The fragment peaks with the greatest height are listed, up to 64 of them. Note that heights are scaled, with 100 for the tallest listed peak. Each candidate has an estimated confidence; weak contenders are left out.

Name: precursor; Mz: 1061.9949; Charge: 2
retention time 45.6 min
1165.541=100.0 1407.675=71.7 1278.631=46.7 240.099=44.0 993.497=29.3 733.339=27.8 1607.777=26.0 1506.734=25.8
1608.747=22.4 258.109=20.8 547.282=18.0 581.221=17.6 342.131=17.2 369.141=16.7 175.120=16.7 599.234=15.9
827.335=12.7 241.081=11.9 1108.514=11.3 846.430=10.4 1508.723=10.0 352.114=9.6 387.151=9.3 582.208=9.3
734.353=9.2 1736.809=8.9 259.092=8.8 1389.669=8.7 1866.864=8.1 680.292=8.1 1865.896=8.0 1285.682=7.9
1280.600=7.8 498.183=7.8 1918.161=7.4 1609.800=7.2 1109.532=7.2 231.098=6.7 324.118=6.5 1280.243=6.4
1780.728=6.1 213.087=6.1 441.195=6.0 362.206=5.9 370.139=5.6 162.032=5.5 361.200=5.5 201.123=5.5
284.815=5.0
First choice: EQEETVEIGDFLGEWWR
Match probability: 99%
Next best: none
Modifications: none
Cleavages seen: 14 of 16
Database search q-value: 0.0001
Precursor neutral mass: 2121.975 Da
What each peak is: {"y1": 175.120, "y2": 361.200, "y3": 547.282, "y5": 733.339, "y6": 846.430, "y7": 993.497, "y8": 1108.514, "y9": 1165.541, "y10": 1278.631, "y11": 1407.675, "y12": 1506.734, "y13": 1607.777, "y14": 1736.809, "y15": 1865.896, "b2": 258.109, "b3": 387.151, "y11-H2O": 1389.669, "b2-H2O": 240.099, "b2-NH3": 241.081, "b3-H2O": 369.141, "b4-H2O": 498.183, "b5-H2O": 599.234, "b7-H2O": 827.335, "internal TV": 201.123, "internal ET-H2O": 213.087, "internal ET": 231.098, "internal EE": 259.092}

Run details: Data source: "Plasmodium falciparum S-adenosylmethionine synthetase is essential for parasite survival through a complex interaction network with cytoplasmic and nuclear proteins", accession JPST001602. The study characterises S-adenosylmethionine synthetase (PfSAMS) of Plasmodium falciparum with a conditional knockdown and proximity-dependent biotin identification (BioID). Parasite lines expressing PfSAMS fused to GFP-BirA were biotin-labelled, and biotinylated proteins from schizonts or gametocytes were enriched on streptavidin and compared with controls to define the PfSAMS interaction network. Experimental condition: organism: Plasmodium falciparum; strain: NF54; extract: streptavidin pull-down of biotinylated proteins; method: nanoLC-MS/MS Orbitrap Exploris 480 DDA positive mode. enzyme=trypsin. Fragmentation mode: HCD.